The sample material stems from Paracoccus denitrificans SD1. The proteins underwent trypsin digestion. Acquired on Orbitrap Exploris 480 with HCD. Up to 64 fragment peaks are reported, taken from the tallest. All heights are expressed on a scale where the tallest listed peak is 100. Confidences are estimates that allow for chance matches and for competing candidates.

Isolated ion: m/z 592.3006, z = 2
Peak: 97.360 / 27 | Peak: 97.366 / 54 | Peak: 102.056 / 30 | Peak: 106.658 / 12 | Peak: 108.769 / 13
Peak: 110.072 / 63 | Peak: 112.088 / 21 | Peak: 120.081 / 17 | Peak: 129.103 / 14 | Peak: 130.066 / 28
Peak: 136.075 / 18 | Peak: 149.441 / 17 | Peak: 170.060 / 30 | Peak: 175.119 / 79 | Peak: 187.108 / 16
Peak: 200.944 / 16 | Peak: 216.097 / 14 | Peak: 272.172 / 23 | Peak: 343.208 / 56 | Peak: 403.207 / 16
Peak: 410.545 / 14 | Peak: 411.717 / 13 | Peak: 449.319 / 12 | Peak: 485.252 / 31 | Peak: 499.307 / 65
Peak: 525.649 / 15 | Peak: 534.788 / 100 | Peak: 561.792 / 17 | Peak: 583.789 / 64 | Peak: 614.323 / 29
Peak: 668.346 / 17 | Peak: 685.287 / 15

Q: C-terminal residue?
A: Arginine, R.

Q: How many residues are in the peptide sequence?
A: Length: 10 residues.

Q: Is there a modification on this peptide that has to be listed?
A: No, none to report.

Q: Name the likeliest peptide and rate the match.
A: DVFHADRPAR (confident)

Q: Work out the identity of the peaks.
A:
- 534.788: y9²⁺
- 175.119: y1
- 499.307: y4
- 583.789: parent-NH3²⁺
- 110.072: Imm-H
- 343.208: y3
- 485.252: y8²⁺
- 112.088: Imm-R-NH3
- 120.081: Imm-F
- 668.346: y6-NH3
- 187.108: a2
- 403.207: y7-NH3²⁺
- 685.287: b6
- 411.717: y7²⁺